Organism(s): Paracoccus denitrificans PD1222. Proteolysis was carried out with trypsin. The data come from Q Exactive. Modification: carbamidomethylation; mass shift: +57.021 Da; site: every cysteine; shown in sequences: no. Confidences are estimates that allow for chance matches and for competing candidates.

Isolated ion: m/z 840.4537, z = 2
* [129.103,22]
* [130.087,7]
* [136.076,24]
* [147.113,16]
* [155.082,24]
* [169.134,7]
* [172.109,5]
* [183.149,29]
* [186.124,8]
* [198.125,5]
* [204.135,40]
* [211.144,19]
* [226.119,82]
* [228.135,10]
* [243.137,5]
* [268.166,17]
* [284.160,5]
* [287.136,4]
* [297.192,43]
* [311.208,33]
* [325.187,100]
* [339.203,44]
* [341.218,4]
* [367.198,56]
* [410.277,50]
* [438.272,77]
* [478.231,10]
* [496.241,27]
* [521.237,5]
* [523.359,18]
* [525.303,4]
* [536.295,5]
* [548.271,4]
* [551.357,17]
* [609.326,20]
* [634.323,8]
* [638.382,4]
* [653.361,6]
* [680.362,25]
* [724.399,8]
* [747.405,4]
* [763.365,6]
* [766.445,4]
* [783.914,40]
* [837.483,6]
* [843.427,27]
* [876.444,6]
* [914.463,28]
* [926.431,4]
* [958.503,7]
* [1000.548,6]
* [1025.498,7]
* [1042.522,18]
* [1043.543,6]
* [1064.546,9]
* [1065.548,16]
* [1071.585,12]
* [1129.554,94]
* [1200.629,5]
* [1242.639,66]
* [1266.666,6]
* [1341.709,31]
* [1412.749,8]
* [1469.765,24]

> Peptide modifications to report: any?
None.

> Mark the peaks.
147.113: y1 +K, 204.135: y2 +G, 367.198: y3 +Y, 496.241: y4 +E, 609.326: y5 +L, 680.362: y6 +A, 843.427: y7 +Y, 914.463: y8 +A, 1042.522: y9 +Q, 1129.554: y10 +S, 1242.639: y11 +I, 1341.709: y12 +V, 1412.749: y13 +A, 1469.765: y14 +G, 783.914: y15++ +P, 211.144: b2 +LP, 268.166: b3 +G, 339.203: b4 +A, 438.272: b5 +V, 551.357: b6 +I, 638.382: b7 +S, 766.445: b8 +Q, 837.483: b9 +A, 1000.548: b10 +Y, 1071.585: b11 +A, 129.103: y1-H2O, 130.087: y1-NH3, 186.124: y2-H2O, 478.231: y4-H2O, 1025.498: y9-NH3, 183.149: a2, 311.208: a4, 410.277: a5, 523.359: a6, 155.082: int. PG, 226.119: int. PGA, 228.135: int. GAV, 243.137: int. LE, 287.136: int. SQA, 325.187: int. PGAV, 341.218: int. GAVI, 525.303: int. PGAVIS, 136.076: Y immonium

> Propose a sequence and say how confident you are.
* LPGAVISQAYALEYGK (99%)